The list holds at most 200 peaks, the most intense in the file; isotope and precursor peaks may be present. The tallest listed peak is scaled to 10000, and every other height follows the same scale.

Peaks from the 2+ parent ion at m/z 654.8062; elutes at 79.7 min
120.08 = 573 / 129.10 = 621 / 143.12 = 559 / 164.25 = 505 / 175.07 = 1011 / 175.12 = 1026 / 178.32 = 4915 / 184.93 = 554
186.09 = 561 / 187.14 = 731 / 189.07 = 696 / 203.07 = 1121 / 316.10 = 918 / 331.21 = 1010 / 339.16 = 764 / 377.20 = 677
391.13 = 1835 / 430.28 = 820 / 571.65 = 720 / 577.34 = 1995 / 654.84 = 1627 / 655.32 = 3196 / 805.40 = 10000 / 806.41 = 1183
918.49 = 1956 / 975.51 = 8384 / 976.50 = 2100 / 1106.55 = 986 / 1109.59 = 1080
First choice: DSMGIC[Nethylmaleimide]FVGVR
Estimated confidence: near certain, 99%
Chemical formula: C56H89N15O17S2 | Calculated monoisotopic mass: 1307.6002 Da | Error: -1.8 ppm | Matched intensity: 64% | Bond coverage: 8 of 10 | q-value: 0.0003 | Measured neutral mass: 1307.598 Da | Residues whose order the peaks leave open: D1-S2, G9-V10
Identified fragments:
imm(F): 120.08
a2: 175.07
y1: 175.12
int MG: 189.07
b2: 203.07
b3-H2O: 316.10
y3: 331.21
b4: 391.13
y4: 430.28
y5: 577.34
y6: 805.40
y6 M+1: 806.41
y7: 918.49
y8: 975.51
y9: 1106.55

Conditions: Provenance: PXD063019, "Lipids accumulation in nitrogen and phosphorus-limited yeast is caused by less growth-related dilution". The study covers Yarrowia lipolytica and Rhodotorula toruloides. Sample conditions: strain: IFO0880; material: cells; method: label-free data-dependent acquisition, Orbitrap Fusion Lumos. Digest: trypsin. The fragmentation method was HCD.